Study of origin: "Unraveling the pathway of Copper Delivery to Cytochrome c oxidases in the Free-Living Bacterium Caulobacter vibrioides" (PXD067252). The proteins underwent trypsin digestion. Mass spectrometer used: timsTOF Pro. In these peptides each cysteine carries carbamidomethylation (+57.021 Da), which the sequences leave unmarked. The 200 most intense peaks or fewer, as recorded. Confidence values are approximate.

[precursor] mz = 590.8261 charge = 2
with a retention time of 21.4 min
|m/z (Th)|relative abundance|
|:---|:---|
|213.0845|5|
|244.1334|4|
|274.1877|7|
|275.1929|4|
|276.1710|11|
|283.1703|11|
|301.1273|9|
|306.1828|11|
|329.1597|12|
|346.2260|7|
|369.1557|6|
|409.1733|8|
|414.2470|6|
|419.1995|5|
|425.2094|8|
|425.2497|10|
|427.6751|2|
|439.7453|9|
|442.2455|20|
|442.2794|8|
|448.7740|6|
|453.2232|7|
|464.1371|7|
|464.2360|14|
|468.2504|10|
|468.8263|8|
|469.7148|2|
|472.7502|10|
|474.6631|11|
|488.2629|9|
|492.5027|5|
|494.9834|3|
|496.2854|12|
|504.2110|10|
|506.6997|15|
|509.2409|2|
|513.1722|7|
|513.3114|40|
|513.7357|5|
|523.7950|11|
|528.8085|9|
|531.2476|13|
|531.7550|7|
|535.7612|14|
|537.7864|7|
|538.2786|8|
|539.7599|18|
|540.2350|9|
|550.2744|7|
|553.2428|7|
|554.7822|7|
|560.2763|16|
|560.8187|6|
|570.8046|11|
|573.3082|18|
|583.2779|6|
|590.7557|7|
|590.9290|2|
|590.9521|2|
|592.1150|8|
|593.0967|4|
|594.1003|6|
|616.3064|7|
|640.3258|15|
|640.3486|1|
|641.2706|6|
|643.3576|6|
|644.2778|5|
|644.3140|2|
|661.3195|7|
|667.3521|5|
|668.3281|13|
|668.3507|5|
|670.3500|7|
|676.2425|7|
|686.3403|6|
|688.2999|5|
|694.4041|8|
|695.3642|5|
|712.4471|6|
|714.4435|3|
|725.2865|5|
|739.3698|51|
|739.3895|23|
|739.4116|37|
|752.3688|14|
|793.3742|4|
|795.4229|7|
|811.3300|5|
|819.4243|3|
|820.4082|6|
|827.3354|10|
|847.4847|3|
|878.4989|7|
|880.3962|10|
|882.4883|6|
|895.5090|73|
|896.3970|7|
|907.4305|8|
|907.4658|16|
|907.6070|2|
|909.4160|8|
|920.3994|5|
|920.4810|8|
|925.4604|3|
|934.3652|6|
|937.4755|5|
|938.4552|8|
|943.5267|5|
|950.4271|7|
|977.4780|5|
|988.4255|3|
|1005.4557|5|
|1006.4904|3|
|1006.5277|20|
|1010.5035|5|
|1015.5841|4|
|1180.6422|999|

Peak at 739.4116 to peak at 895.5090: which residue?
The gap comes to 156.0974. The residue that fits is arginine (R), residue mass 156.1011.

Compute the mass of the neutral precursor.
Neutral mass: 1179.638 Da; formula: (m/z − 1.00728) × 2.

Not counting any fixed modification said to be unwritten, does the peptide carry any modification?
Nope.

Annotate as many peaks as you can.
y2+	274.1877
y4+	442.2794
y5+	513.3114
y7+	739.4116
y8+	895.5090
b4+	442.2455
b6+	668.3281
b7+	739.3698
b9+	907.4658
b10+	1006.5277
y4-NH3+	425.2497
y5-NH3+	496.2854
y8-NH3+	878.4989
y8-NH3++	439.7453
b4-NH3+	425.2094
a4+	414.2470
prec+	1180.6422

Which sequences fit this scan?
GLDRPEAPAVR - high

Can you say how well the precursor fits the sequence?
Calc. m/z 590.8253, error +1.4 ppm.

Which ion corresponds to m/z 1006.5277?
m/z 1006.5277 is identified as b10+, representing the first 10 residues (GLDRPEAPAV), charge 1+.

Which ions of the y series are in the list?
y2, y4, y5, y7 and y8.

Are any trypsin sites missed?
None.